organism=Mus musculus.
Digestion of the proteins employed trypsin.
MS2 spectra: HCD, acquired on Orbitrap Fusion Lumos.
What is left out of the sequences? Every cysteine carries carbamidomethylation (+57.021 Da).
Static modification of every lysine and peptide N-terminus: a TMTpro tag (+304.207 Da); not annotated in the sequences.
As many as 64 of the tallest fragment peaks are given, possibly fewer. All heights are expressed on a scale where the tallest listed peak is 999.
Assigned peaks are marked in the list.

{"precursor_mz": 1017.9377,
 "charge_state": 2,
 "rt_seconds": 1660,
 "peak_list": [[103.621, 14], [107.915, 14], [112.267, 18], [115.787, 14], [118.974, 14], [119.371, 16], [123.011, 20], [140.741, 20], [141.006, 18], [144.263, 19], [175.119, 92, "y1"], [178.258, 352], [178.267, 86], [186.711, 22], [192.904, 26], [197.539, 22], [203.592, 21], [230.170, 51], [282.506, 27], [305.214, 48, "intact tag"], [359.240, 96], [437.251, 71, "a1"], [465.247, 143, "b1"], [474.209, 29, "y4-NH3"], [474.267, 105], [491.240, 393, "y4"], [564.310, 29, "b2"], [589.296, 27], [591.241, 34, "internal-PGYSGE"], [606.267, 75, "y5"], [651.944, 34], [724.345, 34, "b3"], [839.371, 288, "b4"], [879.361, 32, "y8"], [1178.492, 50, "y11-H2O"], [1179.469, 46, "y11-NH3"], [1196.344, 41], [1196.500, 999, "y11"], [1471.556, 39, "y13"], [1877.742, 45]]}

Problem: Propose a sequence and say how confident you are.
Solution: CVCDPGYSGEDCGVR (firm)

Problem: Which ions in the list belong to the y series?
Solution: y1, y4, y5, y8, y11 and y13.

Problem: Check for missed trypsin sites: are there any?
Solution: Zero.

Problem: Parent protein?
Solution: Tenascin XB (Tnxb, A0A5F8MPH8), residues 251 to 265 (other genes whose proteins hold it: 1).